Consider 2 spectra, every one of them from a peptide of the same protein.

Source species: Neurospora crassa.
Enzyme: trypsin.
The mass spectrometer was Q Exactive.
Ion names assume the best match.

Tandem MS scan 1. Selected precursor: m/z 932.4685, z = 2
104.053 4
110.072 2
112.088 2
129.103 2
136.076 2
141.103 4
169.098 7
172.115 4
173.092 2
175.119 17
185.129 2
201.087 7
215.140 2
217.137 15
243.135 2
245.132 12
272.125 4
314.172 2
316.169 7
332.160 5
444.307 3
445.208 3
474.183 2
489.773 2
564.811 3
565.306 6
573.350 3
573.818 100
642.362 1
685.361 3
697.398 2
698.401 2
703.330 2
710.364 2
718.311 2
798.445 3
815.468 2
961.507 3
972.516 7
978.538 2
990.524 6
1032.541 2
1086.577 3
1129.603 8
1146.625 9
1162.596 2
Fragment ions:
175.119: y1 +R
444.307: y3 +IR
573.350: y4 +E
815.468: y6 +LE
978.538: y7 +Y
1146.625: y9 +PA
573.818: y9(2+)
710.364: y12(2+) +ASD
245.132: b2 +ML
316.169: b3 +A
445.208: b4 +E
718.311: b7 +ASD
685.361: y5-17
798.445: y6-17
961.507: y7-17
1032.541: y8-17
1129.603: y9-17
564.811: y9-18(2+)
565.306: y9-17(2+)
217.137: a2
141.103: int(PA-28)
169.098: int(PA)
173.092: int(AE-28)
185.129: int(LA)
201.087: int(AE)
215.140: int(LE-28)
243.135: int(LE)
272.125: int(AEA)
314.172: int(LAE)
332.160: int(PAY)
703.330: int(PAYLEE)
104.053: imm M
112.088: imm R-17
136.076: imm Y
Rank 1: MLAEASDPAYLEEIRR (confidence 99%)

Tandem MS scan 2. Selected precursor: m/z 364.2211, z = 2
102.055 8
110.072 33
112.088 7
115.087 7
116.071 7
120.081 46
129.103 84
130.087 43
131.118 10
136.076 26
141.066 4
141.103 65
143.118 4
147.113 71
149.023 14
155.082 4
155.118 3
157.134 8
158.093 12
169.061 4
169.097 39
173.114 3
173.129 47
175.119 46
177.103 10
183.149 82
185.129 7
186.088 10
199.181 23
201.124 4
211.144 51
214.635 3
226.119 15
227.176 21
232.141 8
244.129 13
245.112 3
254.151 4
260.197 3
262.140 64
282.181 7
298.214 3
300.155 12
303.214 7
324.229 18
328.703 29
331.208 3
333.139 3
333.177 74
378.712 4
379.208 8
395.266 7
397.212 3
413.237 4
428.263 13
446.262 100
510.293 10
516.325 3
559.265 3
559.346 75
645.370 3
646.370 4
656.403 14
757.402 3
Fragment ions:
147.113: y1 +K
262.140: y2 +D
333.177: y3 +A
446.262: y4 +L
559.346: y5 +L
656.403: y6 +P
328.703: y6(2+)
169.097: b2 +AP
282.181: b3 +L
395.266: b4 +L
129.103: y1-18
130.087: y1-17
244.129: y2-18
245.112: y2-17
141.103: a2
157.134: int(LA-28)
183.149: int(PL-28)
185.129: int(LA)
199.181: int(LL-28)
211.144: int(PL)
227.176: int(LL)
298.214: int(LLA)
300.155: int(LAD)
324.229: int(PLL)
413.237: int(LLAD)
510.293: int(PLLAD)
Rank 1: APLLADK (confidence 99%)

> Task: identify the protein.
Nuclear segregation protein (NCU05304, Q7S8Z6).

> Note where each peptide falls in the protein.
MLAEASDPAYLEEIRR (290-305), APLLADK (323-329).

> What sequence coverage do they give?
The peptides include 23 of the 485 residues of the protein (5%).